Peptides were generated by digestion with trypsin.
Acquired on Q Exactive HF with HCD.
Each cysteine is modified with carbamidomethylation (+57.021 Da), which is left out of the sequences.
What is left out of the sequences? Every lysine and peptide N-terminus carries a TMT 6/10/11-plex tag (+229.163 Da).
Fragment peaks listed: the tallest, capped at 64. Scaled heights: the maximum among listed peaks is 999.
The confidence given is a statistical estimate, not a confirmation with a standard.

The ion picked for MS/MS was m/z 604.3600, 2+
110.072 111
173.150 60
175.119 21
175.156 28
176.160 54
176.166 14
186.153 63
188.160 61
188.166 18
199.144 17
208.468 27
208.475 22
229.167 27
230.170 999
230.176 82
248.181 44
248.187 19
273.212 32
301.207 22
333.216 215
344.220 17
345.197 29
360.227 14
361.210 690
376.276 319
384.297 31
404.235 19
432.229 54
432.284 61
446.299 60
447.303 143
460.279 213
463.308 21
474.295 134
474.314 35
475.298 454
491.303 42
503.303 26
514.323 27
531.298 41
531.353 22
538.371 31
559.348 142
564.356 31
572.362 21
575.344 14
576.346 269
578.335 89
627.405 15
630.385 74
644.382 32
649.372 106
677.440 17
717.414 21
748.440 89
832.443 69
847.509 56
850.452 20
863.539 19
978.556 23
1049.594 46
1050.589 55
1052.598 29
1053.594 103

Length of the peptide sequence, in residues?
It contains 7 residues.

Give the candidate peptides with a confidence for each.
#1 MVVASDK (confidence 0.99)

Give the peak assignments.
230.170	whole tag
333.216	a(1)
361.210	b(1)
376.276	y(1)
432.284	a(2)
460.279	b(2)
491.303	y(2)
531.353	a(3)
559.348	b(3)
578.335	y(3)
630.385	b(4)
649.372	y(4)
717.414	b(5)
748.440	y(5)
832.443	b(6)
847.509	y(6)

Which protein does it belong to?
Monofunctional C1-tetrahydrofolate synthase, mitochondrial (MTHFD1L, Q6UB35), residues 632 to 638.

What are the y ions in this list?
y1, y2, y3, y4, y5 and y6.

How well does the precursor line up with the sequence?
From the calculated m/z, 604.3597, an error of +0.5 ppm follows.